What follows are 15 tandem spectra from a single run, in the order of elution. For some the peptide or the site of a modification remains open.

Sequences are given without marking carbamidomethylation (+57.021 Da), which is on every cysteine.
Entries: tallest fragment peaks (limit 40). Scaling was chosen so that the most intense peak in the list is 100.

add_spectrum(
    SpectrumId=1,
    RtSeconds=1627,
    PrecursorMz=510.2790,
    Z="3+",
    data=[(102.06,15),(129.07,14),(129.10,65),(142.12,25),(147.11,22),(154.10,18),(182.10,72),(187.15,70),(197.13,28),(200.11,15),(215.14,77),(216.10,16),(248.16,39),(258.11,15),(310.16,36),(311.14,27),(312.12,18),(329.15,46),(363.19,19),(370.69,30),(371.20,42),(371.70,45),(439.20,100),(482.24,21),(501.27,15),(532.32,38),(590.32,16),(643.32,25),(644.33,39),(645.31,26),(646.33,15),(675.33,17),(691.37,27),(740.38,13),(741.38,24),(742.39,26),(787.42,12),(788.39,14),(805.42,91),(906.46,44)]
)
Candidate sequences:
  VTLNSEQLPVDGTR [50%]
Marked peaks:
216.10 → y4-NH3++
644.33 → b6
740.38 → y7-NH3

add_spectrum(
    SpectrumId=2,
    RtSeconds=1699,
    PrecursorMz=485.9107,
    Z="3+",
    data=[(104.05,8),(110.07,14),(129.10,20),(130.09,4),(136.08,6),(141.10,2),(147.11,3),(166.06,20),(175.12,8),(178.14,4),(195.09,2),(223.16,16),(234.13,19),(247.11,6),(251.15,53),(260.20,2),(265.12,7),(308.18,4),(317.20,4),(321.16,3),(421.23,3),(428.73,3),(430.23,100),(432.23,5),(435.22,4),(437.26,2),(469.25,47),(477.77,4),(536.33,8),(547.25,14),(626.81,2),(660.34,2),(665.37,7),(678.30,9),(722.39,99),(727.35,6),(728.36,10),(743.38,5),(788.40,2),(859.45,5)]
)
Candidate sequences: none found

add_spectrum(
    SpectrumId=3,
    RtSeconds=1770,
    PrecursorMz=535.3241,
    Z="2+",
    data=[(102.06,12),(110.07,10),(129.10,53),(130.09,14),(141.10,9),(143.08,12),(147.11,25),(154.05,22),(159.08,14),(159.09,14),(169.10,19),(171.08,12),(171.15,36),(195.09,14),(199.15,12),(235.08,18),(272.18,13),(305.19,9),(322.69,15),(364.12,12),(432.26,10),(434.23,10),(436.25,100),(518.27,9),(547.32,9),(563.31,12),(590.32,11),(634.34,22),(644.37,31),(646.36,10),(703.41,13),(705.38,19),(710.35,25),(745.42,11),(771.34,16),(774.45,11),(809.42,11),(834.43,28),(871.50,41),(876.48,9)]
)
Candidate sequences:
  VVPAIGEEKK [95%]
Molecular formula: C48H84N12O15
Source protein: UPF0223 protein RAK27_16765 (RAK27_16765, A0AAW9K9N3)
Location: 51-60
Order not shown by the fragments: G6-K9
Marked peaks:
102.06 → immonium E
129.10 → y1-H2O
130.09 → y1-NH3
147.11 → y1
171.15 → a2
199.15 → b2
436.25 → y8++
590.32 → y5
703.41 → y6
774.45 → y7
871.50 → y8

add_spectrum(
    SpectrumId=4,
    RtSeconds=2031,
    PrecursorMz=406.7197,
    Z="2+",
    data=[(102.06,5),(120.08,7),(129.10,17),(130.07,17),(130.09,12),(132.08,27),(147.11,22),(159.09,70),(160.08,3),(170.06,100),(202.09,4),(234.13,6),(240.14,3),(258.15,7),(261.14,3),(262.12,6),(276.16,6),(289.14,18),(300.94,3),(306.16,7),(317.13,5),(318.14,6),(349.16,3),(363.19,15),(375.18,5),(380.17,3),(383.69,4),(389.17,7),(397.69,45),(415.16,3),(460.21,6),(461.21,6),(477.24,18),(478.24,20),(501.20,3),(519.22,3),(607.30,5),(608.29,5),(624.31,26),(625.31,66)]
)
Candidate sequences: not identified

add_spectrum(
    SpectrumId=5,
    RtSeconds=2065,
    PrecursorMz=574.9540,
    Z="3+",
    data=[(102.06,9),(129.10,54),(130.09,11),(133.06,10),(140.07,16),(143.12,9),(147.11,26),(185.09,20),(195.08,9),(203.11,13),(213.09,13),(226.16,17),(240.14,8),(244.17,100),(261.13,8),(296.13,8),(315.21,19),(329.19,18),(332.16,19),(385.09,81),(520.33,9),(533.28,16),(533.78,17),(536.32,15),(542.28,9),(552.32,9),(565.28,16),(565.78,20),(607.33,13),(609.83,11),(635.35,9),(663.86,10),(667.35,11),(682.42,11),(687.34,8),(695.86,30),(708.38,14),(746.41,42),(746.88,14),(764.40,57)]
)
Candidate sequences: not identified

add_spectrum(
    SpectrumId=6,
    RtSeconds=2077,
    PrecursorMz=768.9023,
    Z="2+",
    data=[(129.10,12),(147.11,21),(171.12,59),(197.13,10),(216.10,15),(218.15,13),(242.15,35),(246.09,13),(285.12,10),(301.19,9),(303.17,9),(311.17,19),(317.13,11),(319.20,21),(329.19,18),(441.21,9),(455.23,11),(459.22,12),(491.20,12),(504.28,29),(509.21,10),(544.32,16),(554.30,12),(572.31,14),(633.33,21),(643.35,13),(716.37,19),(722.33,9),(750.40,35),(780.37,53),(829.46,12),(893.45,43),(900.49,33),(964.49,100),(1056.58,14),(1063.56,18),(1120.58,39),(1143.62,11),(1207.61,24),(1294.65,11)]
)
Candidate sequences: none found

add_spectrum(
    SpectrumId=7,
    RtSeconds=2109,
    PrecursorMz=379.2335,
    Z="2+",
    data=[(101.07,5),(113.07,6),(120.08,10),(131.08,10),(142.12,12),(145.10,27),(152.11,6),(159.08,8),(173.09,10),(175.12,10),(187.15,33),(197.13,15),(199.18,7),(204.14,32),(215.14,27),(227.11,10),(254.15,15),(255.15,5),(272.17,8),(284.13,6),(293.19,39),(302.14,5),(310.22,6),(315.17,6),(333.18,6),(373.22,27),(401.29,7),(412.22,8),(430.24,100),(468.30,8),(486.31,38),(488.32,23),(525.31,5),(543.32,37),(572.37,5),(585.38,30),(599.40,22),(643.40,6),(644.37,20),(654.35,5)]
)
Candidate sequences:
  LTIPEGK [90%]
Molecular formula: C34H60N8O11
Source protein: Sn-glycerol-3-phosphate ABC transporter ATP-binding protein UgpC (ugpC, A0AAW9JZV2)
Location: 261-267
Order not shown by the fragments: G6-K7
Marked peaks:
187.15 → a2
197.13 → b2-H2O
204.14 → y2
215.14 → b2
227.11 → internal PE
284.13 → internal PEG
310.22 → b3-H2O
315.17 → y3-H2O
333.18 → y3
412.22 → y4-H2O
430.24 → y4
525.31 → y5-H2O
543.32 → y5
644.37 → y6

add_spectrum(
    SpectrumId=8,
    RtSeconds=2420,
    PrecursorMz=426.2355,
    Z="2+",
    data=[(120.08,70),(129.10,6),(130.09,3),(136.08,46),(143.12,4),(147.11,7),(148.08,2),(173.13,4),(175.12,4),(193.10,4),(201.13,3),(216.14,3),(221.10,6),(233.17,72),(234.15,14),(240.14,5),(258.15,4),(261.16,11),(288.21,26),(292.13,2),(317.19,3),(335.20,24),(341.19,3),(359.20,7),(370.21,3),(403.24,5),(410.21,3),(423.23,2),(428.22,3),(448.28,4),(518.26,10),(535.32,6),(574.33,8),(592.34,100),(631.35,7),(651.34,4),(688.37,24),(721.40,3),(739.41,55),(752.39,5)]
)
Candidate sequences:
  VTDLFEK [60%]
Marked peaks:
120.08 → immonium F
129.10 → y1-H2O
130.09 → y1-NH3
147.11 → y1
173.13 → a2
201.13 → b2
258.15 → y2-H2O
423.23 → y3
651.34 → y5
752.39 → y6
Likely interfering peptide: YGIDDIR, charge 2, m/z 426.22; its peaks: y1 175.12, b2 221.10, y2 288.21, y3 403.24, y4 518.26, y5 631.35, y6 688.37

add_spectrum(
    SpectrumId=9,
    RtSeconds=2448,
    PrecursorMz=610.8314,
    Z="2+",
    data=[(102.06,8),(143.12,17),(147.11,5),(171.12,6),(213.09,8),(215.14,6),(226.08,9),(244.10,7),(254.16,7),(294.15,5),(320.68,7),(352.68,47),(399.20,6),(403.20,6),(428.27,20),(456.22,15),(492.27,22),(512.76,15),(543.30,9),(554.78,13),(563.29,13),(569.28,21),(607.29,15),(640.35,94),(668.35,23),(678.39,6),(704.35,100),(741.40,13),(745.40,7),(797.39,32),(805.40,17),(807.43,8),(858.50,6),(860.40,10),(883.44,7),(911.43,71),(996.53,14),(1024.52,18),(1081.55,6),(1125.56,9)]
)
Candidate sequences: unassigned

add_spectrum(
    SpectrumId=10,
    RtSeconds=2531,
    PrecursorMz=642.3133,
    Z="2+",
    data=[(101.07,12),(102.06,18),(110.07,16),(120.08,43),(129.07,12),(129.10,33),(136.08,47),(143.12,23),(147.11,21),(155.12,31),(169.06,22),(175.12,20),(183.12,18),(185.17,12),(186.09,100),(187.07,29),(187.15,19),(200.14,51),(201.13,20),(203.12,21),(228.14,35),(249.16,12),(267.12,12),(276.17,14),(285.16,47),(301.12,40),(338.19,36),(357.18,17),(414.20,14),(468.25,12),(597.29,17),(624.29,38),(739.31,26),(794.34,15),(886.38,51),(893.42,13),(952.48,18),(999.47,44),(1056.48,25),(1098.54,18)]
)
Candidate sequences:
  GQVLFDNGDYR [99%]
Molecular formula: C56H82N16O19
Source protein: Crp/Fnr family transcriptional regulator (RAK27_03300, A0AAW9JQV1)
Location: 43-53
Order not shown by the fragments: G1-Q2, N7-D9
Marked peaks:
101.07 → immonium Q
120.08 → immonium F
136.08 → immonium Y
169.06 → b2-NH3
175.12 → y1
186.09 → b2
200.14 → internal QV-CO
228.14 → internal QV
285.16 → b3
338.19 → y2
624.29 → y5
739.31 → y6
886.38 → y7
999.47 → y8
1098.54 → y9

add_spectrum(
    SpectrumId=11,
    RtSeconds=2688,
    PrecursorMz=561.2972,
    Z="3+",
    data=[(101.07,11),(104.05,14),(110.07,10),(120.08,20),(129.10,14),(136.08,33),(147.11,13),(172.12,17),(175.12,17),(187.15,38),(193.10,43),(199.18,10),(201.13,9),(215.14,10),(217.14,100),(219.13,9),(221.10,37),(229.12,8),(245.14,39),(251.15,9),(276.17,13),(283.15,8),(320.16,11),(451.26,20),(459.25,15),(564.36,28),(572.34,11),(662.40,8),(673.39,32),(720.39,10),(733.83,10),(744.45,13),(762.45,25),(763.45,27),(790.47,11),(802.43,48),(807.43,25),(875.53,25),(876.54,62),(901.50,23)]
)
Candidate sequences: unassigned

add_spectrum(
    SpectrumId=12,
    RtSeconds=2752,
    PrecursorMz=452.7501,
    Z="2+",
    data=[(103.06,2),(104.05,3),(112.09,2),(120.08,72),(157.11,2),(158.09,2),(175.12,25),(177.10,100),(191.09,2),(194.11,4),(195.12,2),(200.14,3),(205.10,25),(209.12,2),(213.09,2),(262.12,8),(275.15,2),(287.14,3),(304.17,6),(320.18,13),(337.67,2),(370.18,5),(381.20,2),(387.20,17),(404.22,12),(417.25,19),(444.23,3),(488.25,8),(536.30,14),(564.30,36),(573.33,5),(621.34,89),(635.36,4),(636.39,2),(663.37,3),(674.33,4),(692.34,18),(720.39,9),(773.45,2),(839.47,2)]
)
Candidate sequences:
  MSIIPESK [30%]
Marked peaks:
104.05 → immonium M
191.09 → a2
304.17 → a3
444.23 → parent-NH3++
573.33 → y5
773.45 → y7

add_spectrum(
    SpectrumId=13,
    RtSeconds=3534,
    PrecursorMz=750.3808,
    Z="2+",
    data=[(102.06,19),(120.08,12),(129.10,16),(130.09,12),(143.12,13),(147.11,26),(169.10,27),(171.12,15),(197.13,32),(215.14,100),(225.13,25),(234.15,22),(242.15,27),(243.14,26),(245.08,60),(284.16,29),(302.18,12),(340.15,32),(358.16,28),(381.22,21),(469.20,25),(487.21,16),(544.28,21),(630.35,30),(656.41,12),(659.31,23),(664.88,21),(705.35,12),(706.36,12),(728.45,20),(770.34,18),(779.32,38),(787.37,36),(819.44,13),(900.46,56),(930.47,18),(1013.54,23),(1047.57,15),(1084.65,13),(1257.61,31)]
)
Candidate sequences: unidentified

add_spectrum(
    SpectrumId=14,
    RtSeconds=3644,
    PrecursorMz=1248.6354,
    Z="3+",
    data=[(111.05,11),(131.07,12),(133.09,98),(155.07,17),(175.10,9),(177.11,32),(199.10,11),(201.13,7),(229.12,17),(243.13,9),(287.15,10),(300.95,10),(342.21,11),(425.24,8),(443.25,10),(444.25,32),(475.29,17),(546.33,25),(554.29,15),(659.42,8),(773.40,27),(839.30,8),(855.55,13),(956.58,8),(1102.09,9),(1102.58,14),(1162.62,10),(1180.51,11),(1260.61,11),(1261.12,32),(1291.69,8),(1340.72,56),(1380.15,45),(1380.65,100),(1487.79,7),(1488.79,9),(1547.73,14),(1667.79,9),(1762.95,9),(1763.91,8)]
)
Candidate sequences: unidentified

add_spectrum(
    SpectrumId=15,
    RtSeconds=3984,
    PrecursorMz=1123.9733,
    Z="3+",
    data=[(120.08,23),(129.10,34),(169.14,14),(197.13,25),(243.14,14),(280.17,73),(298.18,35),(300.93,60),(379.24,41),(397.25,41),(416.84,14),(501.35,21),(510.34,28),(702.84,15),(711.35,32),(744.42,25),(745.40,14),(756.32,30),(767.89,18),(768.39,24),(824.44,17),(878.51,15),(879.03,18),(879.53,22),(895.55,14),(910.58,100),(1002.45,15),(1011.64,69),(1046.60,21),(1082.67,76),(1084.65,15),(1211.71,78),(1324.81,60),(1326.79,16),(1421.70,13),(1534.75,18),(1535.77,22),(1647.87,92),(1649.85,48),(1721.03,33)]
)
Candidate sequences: unassigned

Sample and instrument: The sample: material: bacterial cells; medium: meat simulation medium; time: exponential growth phase. Peptides were generated by digestion with trypsin. The spectra come from Q Exactive HF-X, and fragmentation was by HCD.